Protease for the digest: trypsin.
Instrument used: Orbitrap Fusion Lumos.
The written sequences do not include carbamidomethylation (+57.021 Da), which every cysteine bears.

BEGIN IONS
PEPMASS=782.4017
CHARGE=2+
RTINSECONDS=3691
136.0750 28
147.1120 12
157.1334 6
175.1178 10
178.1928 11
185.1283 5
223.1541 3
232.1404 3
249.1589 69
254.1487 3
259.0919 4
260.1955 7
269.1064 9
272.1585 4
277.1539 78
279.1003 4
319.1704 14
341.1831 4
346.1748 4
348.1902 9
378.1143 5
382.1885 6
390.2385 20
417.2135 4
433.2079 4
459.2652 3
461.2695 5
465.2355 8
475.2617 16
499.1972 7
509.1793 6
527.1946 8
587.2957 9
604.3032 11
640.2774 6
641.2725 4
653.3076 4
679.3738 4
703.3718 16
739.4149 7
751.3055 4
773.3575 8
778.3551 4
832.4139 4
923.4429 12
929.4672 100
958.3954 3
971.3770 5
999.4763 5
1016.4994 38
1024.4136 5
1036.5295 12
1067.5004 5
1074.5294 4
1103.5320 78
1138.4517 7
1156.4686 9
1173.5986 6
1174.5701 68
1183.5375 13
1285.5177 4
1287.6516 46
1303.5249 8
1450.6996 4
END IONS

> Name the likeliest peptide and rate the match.
IYLASSPEVEGVSGR (99%)

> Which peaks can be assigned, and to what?
- 929.4672: y9
- 1103.5320: y11
- 277.1539: b2
- 249.1589: a2
- 1174.5701: y12
- 1287.6516: y13
- 1016.4994: y10
- 136.0750: imm Y
- 390.2385: b3
- 475.2617: y5
- 703.3718: y7
- 319.1704: y3
- 604.3032: y6
- 175.1178: y1
- 348.1902: internal YLA
- 465.2355: y9++
- 157.1334: internal LA-CO
- 461.2695: b4
- 999.4763: y10-NH3
- 185.1283: internal LA
- 832.4139: y8
- 272.1585: internal LAS
- 1450.6996: y14
- 232.1404: y2
- 254.1487: internal LAS-H2O

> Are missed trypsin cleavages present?
Missed cleavages: none.